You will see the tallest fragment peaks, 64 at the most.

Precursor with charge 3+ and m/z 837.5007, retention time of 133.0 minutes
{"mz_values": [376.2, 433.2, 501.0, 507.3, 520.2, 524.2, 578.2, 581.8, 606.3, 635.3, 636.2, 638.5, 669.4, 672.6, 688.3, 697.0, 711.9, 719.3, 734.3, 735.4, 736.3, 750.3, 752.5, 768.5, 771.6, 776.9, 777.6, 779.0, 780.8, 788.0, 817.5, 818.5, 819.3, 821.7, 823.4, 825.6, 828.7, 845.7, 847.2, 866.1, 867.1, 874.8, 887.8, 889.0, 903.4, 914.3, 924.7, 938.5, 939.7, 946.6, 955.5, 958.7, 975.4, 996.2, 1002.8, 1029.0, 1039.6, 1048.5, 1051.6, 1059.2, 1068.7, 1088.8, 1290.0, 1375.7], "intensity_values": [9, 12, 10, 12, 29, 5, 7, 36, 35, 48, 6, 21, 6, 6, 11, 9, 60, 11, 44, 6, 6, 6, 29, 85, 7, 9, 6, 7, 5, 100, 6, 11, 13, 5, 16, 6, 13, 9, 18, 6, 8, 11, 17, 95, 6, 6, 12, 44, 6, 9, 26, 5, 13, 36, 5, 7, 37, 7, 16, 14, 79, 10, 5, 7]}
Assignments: 376.2 y1 +K[+229.1629] | 433.2 y2 +G | 520.2 y3 +S | 635.3 y4 +D | 734.3 y5 +V | 975.4 y7 +QL | 750.3 b2 +[+229.1629]-YK[+229.1629] | 524.2 b5++ +PVT | 581.8 b6++ +D | 638.5 b7++ +L | 711.9 b8++ +F | 768.5 b9++ +L | 889.0 b11++ +QL | 938.5 b12++ +V | 996.2 b13++ +D | 1039.6 b14++ +S | 823.4 b10-H2O++ or y13-H2O++ | 636.2 y4 isotope | 735.4 y5 isotope
Peptide call: [+229.1629]-YK[+229.1629]PVTDLFLQLVDSGK[+229.1629], 0.99
PTMs: a TMT 6/10/11-plex tag on the N-terminus, a TMT 6/10/11-plex tag on K2 and a TMT 6/10/11-plex tag on K16
Chemical formula: C109[13C]12H195N22[15N]3O31
Precursor mass error: +1.5 ppm
Backbone bonds with an ion: 11 of 15
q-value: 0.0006
Source protein: Leucine-rich PPR motif-containing protein, mitochondrial (Lrpprc, Q6PB66)
Taxon: Mus musculus
Stretches of unproven order: Y1-K2, P3-T5, Q10-L11

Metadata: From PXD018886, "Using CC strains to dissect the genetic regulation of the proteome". The sample under study is from Mus musculus. Recorded for this sample: material: liver; strain: Collaborative Cross inbred strains (mixed); mixed: 10 Collaborative Cross mice of both sexes plus pooled reference channel. Protein digestion was performed with trypsin. Spectra were recorded on Orbitrap Fusion Lumos using CID fragmentation. Fragment tolerance: 0.5 m/z.